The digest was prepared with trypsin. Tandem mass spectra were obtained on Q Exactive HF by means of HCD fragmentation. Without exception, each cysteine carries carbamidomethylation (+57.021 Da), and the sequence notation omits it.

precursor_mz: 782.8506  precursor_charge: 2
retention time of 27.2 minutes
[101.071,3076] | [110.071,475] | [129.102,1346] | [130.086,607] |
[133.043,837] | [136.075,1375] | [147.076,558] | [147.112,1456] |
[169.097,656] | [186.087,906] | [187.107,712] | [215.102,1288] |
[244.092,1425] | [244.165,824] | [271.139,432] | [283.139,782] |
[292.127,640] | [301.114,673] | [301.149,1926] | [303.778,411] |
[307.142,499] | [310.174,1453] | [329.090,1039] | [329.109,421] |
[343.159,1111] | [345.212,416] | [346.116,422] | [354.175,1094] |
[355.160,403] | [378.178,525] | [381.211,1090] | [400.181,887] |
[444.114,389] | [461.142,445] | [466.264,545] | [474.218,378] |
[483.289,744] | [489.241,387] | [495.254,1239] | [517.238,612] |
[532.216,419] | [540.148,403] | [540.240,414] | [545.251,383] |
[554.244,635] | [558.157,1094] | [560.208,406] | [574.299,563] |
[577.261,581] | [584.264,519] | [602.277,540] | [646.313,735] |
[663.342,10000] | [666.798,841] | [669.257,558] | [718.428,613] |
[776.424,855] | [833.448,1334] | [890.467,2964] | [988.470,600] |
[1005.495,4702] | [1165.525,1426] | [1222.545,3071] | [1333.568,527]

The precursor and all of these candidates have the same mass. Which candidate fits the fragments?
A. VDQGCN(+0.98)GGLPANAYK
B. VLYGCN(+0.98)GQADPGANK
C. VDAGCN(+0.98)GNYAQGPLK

Answer: A
Series b and y, matched ions: 15 for A, 1 for B and 6 for C.

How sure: 99%
Peak assignments: [(147.112, "y1 +K"), (310.174, "y2 +Y"), (381.211, "y3 +A"), (495.254, "y4 +N"), (663.342, "y6 +PA"), (776.424, "y7 +L"), (833.448, "y8 +G"), (890.467, "y9 +G"), (1005.495, "y10 +N(+0.98)"), (1165.525, "y11 +C"), (1222.545, "y12 +G"), (215.102, "b2 +VD"), (343.159, "b3 +Q"), (400.181, "b4 +G"), (560.208, "b5 +C"), (129.102, "y1-H2O"), (130.086, "y1-NH3"), (646.313, "y6-NH3"), (988.470, "y10-NH3"), (1333.568, "y13-NH3"), (187.107, "a2"), (532.216, "a5"), (169.097, "PA internal"), (186.087, "QG internal"), (244.092, "DQ internal"), (283.139, "PAN internal"), (301.114, "DQG internal"), (346.116, "QGC internal"), (354.175, "PANA internal"), (461.142, "DQGC internal"), (517.238, "PANAY internal"), (101.071, "immonium Q"), (133.043, "immonium C(cam)"), (136.075, "immonium Y")]